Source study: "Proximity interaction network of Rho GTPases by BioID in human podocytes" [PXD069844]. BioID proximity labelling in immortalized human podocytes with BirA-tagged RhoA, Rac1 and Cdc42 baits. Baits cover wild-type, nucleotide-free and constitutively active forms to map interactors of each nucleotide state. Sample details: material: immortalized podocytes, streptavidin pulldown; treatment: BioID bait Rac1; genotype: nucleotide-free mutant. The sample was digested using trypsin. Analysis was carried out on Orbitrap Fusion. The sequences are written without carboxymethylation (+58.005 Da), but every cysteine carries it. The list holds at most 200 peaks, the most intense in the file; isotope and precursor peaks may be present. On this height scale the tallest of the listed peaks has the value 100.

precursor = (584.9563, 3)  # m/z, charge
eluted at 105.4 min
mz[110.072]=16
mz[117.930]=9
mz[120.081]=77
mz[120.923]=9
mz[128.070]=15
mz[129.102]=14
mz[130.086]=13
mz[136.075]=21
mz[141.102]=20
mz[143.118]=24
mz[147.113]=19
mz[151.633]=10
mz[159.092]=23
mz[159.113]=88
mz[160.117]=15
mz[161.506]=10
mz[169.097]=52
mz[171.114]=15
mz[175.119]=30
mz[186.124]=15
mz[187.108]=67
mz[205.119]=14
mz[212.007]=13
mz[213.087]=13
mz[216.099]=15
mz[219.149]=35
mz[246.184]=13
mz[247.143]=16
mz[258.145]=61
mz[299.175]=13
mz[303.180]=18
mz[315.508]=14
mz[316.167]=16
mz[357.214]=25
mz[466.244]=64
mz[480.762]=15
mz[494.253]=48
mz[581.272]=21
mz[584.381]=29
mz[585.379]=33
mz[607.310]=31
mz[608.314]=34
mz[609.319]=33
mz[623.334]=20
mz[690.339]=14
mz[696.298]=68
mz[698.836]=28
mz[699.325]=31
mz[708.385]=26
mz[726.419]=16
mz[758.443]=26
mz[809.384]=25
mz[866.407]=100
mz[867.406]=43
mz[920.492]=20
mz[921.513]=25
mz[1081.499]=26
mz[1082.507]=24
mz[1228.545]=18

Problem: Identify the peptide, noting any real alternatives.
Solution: SVAVPAFSQGLDDYGAR (high)

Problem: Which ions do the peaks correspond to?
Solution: 175.119 y1; 303.180 y3; 466.244 y4; 581.272 y5; 696.298 y6; 809.384 y7; 866.407 y8; 1081.499 y10; 698.836 y13^2; 187.108 b2; 258.145 b3; 357.214 b4; 169.097 b2-18; 159.113 a2; 143.118 int VA-28; 171.114 int VA; 216.099 int SQ; 299.175 int QGL; 316.167 int PAF; 120.081 immonium F; 136.075 immonium Y; 160.117 a2 M+1; 867.406 y8 M+1; 1082.507 y10 M+1

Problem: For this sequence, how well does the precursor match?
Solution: The deviation from the calculated m/z of 584.9566 is -0.5 ppm.

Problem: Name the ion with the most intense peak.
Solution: You are looking at y8 at m/z 866.407, which corresponds to the last 8 residues (GLDDYGAR), charge 1+.

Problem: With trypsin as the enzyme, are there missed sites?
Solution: Missed sites: 0.

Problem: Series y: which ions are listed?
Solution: y1, y3, y4, y5, y6, y7, y8, y10 and y13.